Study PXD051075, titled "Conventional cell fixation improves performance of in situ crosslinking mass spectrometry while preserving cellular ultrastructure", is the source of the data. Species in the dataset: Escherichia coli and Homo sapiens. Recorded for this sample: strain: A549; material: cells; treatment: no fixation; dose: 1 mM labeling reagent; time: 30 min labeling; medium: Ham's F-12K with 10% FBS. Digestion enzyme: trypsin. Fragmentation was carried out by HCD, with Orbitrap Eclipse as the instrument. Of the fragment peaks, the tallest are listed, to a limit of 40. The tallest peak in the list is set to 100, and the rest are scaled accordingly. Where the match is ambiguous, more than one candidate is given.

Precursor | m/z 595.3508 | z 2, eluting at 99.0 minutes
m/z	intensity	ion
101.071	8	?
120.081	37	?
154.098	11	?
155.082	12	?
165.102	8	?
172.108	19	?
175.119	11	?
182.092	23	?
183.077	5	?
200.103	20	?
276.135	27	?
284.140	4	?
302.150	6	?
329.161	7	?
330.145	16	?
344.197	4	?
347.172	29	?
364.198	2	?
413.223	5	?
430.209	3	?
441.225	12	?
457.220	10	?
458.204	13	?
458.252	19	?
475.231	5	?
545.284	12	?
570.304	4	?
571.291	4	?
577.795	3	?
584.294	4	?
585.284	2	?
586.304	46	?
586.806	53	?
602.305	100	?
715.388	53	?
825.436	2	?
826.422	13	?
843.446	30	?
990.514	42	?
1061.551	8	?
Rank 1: none found